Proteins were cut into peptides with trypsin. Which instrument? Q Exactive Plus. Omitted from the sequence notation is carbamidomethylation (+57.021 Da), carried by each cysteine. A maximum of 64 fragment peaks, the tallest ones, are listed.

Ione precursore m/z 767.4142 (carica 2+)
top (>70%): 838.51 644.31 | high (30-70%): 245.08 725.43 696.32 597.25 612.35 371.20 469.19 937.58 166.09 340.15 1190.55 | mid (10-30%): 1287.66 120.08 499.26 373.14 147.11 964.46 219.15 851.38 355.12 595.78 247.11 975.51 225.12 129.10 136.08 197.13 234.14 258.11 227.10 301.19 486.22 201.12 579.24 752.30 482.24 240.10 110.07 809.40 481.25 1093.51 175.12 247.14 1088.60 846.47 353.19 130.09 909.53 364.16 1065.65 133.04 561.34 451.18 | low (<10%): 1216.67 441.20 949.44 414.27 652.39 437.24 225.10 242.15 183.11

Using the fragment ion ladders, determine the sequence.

The precursor ion at m/z 767.4142 carries charge 2+, so its neutral mass is 1532.814 Da.

Reading from the C-terminal end, the y series starts at water plus a proton (19.018):
y1 147.11: +128.09 = K
y2 234.14: +87.03 = S
y3 371.20: +137.06 = H
y4 499.26: +128.06 = Q
y5 612.35: +113.09 = L/I
y6 725.43: +113.08 = L/I
y7 838.51: +113.08 = L/I
y8 937.58: +99.07 = V
y9 1065.65: +128.07 = Q
Difference between MH+ and the last y ion: 468.17 = an unread stretch

Reading the b ions from the N-terminus, with a proton (1.007) as the start:
b ion 225.12: +224.11 = an unread stretch
b ion 340.15: +115.03 = D
b ion 469.19: +129.04 = E
b ion 597.25: +128.06 = Q
b ion 696.32: +99.07 = V
b ion 809.40: +113.08 = L/I

Combined: {224.11}DEQVLLLQHSK. These steps give only the mass of each gap. I and L are not distinguished.

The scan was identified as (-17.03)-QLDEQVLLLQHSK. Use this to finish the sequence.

The gap of 224.11 is (-17.03)-QL, calculated 224.116.
Total: 1532.820 Da calculated, 1532.814 Da from the precursor.

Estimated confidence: very strong
Fragment annotation: 147.11: y1; 234.14: y2; 371.20: y3; 499.26: y4; 612.35: y5; 725.43: y6; 838.51: y7; 937.58: y8; 1065.65: y9; 225.12: b2; 340.15: b3; 469.19: b4; 597.25: b5; 696.32: b6; 809.40: b7; 129.10: y1-H2O; 130.09: y1-NH3; 353.19: y3-H2O; 481.25: y4-H2O; 482.24: y4-NH3; 451.18: b4-H2O; 579.24: b5-H2O; 197.13: a2; 441.20: a4; 225.10: int HS; 240.10: int EQ-H2O; 242.15: int LQ; 245.08: int DE; 258.11: int EQ; 355.12: int DEQ-H2O; 373.14: int DEQ; 486.22: int LDEQ; 110.07: imm(H)
Looks chimeric with: VFPPEIVEQMGCK (2+, m/z 767.38): 247.14: b2; 364.16: y3; 752.30: y6; 851.38: y7; 964.46: y8; 1190.55: y10